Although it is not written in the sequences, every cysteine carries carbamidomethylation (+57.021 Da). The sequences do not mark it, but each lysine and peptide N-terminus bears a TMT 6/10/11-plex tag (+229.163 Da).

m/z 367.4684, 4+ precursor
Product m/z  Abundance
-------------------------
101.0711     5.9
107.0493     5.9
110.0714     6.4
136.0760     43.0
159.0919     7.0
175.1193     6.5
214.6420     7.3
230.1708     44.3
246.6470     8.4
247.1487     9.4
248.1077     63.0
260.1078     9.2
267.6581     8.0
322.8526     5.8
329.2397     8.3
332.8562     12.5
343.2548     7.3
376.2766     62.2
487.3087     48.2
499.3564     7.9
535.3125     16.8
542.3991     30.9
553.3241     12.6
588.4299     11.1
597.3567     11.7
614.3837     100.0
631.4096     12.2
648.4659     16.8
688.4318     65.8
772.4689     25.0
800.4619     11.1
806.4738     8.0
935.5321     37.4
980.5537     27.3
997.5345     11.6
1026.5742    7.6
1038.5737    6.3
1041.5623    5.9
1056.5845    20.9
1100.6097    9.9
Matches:
  IRDWYQK - 0.99
Mods: only the fixed ones | Molecular formula: C63[13C]8H109N15[15N]2O16 | Theoretical neutral mass: 1465.8447 Da | Matched intensity: 45% | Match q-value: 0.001 | Species: Homo sapiens | Measured neutral mass: 1465.844 Da | Order not shown by the fragments: Y5-Q6
Peak labels: imm(Q) (101.0711), imm(Y) (136.0760), imm(W) (159.0919), cleaved tag (230.1708), b1 (343.2548), y1 (376.2766), y2-NH3 (487.3087), b2 (499.3564), b3-NH3 (597.3567), b3 (614.3837), a4 (772.4689), b4 (800.4619)

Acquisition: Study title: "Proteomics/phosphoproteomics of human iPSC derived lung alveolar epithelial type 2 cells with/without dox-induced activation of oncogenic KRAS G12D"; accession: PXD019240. The biological source of the sample is Homo sapiens. Experimental condition: strain: iPSC line with NKX2-1 GFP and SFTPC tdTomato reporters; material: iPSC-derived alveolar epithelial type 2 cells; genotype: doxycycline-inducible KRAS G12D in AAVS1; extract: whole proteome; tmt mix: doxycycline vs vehicle. Proteins were proteolysed with trypsin. Instrument | Q Exactive HF-X. Charge deconvolution was applied to those fragments whose charge was readable.